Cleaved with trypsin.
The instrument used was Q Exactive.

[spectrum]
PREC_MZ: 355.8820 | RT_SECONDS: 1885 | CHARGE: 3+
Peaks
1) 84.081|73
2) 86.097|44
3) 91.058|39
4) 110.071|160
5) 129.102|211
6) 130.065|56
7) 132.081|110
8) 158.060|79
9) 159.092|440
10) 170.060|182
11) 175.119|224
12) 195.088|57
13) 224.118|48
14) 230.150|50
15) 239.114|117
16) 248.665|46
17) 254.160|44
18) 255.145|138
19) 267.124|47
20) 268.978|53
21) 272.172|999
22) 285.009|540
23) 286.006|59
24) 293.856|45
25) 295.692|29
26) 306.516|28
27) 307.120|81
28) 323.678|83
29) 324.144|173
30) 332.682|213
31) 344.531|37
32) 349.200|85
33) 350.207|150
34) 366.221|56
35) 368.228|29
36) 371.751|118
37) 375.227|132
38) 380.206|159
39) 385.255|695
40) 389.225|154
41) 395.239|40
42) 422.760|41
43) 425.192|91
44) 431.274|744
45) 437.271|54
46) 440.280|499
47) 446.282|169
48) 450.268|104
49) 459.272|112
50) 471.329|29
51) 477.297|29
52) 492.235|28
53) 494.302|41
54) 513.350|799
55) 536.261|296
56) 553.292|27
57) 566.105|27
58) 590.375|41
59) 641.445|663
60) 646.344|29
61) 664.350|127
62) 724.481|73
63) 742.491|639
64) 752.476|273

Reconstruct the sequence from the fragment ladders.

The precursor appears at m/z 355.8820 with charge 3+; its neutral mass is 1064.624 Da.

y ladder, read from the C-terminal end, beginning with water plus a proton (19.018):
y1 175.119: +156.101 = R
y2 272.172: +97.053 = P
y3 385.255: +113.083 = L/I
y4 513.350: +128.095 = K
y5 641.445: +128.095 = K
y6 742.491: +101.046 = T
Last y -> MH+ (whole peptide): 323.14 = tentatively H + W, order unknown

b series read N-terminus first; origin at a proton (1.007):
b2 324.144: +323.137 = tentatively H + W, order unknown
b3 425.192: +101.048 = T
b4 553.292: +128.100 = K

Result: (323.137 Da)TKKLPR, incomplete where a mass is shown. L is written for L/I.

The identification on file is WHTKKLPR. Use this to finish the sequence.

Gap 323.137 -> WH (323.138)
Calculated mass 1064.624 Da; observed 1064.624 Da.

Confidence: 99%
Identified fragments: K-NH3 immonium at 84.081, L/I immonium at 86.097, H immonium at 110.071, W immonium at 159.092, y(1) at 175.119, int(TK) at 230.150, int(HT) at 239.114, y(4)-NH3(2+) at 248.665, y(2)-H2O at 254.160, y(2)-NH3 at 255.145, y(2) at 272.172, y(7)(3+) at 293.856, b(2) at 324.144, b(5)-NH3(2+) at 332.682, prec-NH3(3+) at 350.207, y(3)-NH3 at 368.228, y(6)(2+) at 371.751, y(3) at 385.255, b(6)-NH3(2+) at 389.225, b(3) at 425.192, y(7)-H2O(2+) at 431.274, y(7)(2+) at 440.280, int(TKKL) at 471.329, y(4) at 513.350, b(4)-NH3 at 536.261, b(4) at 553.292, y(5) at 641.445, b(5)-NH3 at 664.350, y(6)-H2O at 724.481, y(6) at 742.491